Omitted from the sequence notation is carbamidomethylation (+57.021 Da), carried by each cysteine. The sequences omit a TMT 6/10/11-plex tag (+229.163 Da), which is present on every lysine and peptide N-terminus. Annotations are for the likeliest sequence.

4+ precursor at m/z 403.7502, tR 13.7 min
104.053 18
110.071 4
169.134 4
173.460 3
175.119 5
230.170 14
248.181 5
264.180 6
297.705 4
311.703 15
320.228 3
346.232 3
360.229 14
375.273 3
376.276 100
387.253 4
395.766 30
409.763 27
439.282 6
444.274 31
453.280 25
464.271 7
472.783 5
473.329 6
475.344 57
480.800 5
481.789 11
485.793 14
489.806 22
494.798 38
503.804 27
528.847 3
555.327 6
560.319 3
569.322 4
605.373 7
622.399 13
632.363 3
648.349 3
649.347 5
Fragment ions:
* 104.053 = immonium M
* 110.071 = immonium H
* 230.170 = whole tag
* 311.703 = b3^2
* 360.229 = b4^2
* 376.276 = y1
* 409.763 = b5^2
* 444.274 = b6-H2O^2
* 453.280 = b6^2
* 475.344 = y2
* 494.798 = b7-H2O^2
* 503.804 = b7^2
* 555.327 = y8-H2O^2
* 560.319 = b8-H2O^2
* 569.322 = b8^2
* 605.373 = b3-NH3
* 622.399 = b3
Proposed peptide: RVHPVSTMVK
Estimated confidence: 99%
Modified residues: only the fixed ones
Formula: C66[13C]8H128N18[15N]2O17S
Precursor error: +1.3 ppm
Intensity explained: 72%
Cleavages seen: 7 of 9
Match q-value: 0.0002
Protein match: L-lactate dehydrogenase C chain (LDHC, P07864)
Species: Homo sapiens
Order not shown by the fragments: R1-H3

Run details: Organism(s): Homo sapiens. Recorded for this sample: material: sperm from semen; clinical group: normal. Cleaved with trypsin. Fragmentation: HCD; instrument: Orbitrap Fusion.